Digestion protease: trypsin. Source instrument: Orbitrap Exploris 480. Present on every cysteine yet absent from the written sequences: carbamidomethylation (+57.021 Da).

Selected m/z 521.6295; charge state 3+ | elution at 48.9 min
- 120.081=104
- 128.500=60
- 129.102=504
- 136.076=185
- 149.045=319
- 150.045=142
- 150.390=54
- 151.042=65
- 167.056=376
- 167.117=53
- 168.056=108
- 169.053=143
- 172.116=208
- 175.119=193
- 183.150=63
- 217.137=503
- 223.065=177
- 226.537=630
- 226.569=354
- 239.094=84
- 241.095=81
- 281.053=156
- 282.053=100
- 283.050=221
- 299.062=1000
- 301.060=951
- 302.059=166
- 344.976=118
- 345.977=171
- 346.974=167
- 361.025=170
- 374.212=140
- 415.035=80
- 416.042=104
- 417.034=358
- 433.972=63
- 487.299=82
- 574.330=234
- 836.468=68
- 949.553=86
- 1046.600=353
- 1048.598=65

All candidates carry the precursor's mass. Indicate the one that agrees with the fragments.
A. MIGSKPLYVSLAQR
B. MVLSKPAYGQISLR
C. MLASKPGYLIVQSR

Candidate A. Ion matches (b and y): 7 for A, 2 for B and 1 for C.

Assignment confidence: near certain
Peak annotations:
217.137,a2
1046.600,y9
574.330,y5
175.119,y1
136.076,Y immonium
374.212,y3
949.553,y8
487.299,y4
836.468,y7